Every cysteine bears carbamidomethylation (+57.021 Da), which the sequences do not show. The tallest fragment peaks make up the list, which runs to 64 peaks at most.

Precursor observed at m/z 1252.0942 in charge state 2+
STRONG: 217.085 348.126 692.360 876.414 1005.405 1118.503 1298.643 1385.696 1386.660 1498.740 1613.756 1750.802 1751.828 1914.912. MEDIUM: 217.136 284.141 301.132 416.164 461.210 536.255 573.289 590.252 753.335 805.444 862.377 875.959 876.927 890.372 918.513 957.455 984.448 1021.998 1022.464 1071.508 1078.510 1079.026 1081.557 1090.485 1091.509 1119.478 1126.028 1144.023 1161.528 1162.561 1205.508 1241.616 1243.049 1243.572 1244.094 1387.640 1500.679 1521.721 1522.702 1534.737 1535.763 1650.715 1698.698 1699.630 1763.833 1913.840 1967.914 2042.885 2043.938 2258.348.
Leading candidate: SEMIEYHDISGCYILRPWAY
Estimated confidence: high
Modifications: only the fixed ones; Molecular formula: C114H163N27O33S2; Explained intensity: 49%; Bonds covered: 15 of 19; From protein: Bifunctional glutamate/proline--tRNA ligase (EPRS1, P07814); Position in protein: 1035-1054; Neutral mass: 2502.174 Da; Residues the ladder does not order: S1-E2, Y6-H7, C12-Y13, P17-W18
Matched peaks: 217.09 -> b2; 284.14 -> internal PW; 301.13 -> internal YH; 348.13 -> b3; 461.21 -> b4; 536.26 -> y4; 590.25 -> b5; 692.36 -> y5; 805.44 -> y6; 862.38 -> a7; 890.37 -> b7; 918.51 -> y7; 957.46 -> y15++; 984.45 -> b16++; 1005.41 -> b8; 1078.51 -> y17++; 1090.49 -> a9; 1118.50 -> b9; 1126.03 -> b18++; 1144.02 -> y18++; 1161.53 -> b19++; 1205.51 -> b10; 1241.62 -> y9; 1243.05 -> precursor-H2O++; 1243.57 -> precursor-NH3++; 1298.64 -> y10; 1498.74 -> y12; 1613.76 -> y13; 1698.70 -> b14; 1967.91 -> b16

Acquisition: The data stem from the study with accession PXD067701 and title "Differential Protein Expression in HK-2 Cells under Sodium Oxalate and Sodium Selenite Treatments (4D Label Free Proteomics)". Sample: Homo sapiens. The sample: strain: HK-2; material: cells; treatment: sodium oxalate. Enzyme: trypsin. Instrument and fragmentation method: Q Exactive, HCD.